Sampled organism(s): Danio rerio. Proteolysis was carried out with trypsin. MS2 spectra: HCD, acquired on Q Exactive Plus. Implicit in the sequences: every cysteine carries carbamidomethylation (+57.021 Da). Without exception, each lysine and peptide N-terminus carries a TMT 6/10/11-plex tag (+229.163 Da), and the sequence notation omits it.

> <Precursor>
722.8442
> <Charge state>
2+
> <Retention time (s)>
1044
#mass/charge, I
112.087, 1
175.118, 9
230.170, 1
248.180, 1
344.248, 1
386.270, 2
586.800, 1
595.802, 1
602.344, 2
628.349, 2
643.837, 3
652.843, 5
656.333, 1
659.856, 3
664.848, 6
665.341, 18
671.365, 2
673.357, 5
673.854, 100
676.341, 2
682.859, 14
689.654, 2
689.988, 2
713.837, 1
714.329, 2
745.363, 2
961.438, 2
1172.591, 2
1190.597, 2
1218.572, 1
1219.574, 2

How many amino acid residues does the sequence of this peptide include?
9 residues.

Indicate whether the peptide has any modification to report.
Yes. What should be reported: phosphorylation on S4.

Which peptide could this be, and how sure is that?
RSES[Phospho]LCVER (prob. 98%)

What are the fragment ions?
y1: 175.118
y5: 676.341
b1: 386.270
b3: 602.344
y6-H3PO4: 745.363
y8-H3PO4: 961.438
b4-H3PO4: 671.365
b8-H3PO4: 1172.591
b8-H3PO4++: 586.800
prec-H3PO4++: 673.854
prec-H2O++: 713.837
prec-NH3++: 714.329
imm R-NH3: 112.087
whole tag: 230.170

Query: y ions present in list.
y1 and y5.

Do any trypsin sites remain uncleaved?
Cleavage was missed after R1, for a total of 1.